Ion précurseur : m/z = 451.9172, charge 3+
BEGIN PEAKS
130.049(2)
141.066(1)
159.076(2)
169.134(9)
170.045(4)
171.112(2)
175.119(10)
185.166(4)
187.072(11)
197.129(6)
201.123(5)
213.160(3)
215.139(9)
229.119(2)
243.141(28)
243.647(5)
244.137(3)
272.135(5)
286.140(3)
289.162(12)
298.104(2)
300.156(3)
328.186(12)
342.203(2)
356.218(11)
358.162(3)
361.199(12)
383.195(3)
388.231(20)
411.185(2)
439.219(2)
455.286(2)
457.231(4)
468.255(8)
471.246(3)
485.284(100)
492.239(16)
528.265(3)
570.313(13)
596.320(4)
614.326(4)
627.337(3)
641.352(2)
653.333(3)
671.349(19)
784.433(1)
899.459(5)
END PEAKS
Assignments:
175.119: y1 +R
289.162: y2 +N
388.231: y3 +V
485.284: y4 +P
614.326: y5 +E
671.349: y6 +G
784.433: y7 +I
899.459: y8 +D
356.218: b3 +LEL
455.286: b4 +V
570.313: b5 +D
272.135: y2-NH3
468.255: y4-NH3
596.320: y5-H2O
653.333: y6-H2O
215.139: a2
159.076: GE-CO internal
169.134: PV-CO internal
171.112: IG internal
185.166: LV-CO internal
187.072: GE internal
197.129: PV internal
201.123: DI-CO internal
213.160: LV internal
229.119: DI internal
286.140: DIG internal
300.156: IGE internal
328.186: LVD internal
342.203: ELV internal
383.195: GEPV internal
457.231: ELVD internal
Suggested sequence: LELVDIGEPVNR
Confidence: 0.99
Other contenders: none found
Molecular formula: C59H100N16O20; Theoretical neutral mass: 1352.7300 Da; Precursor mass error: -0.2 ppm; Bonds covered: 9 of 11; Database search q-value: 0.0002; Measured neutral mass: 1352.730 Da; Stretches of unproven order: L1-L3

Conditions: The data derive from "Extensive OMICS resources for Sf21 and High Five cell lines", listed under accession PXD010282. Species in the dataset: Spodoptera frugiperda and Trichoplusia ni. Recorded for this sample: strain: High Five; material: cells; extract: tryptic peptides, high pH reversed-phase prefractionated; method: MaxQuant Andromeda peak list, HCD FTMS. The proteins had been digested by trypsin. Note that fragments of known charge are reported as if singly charged.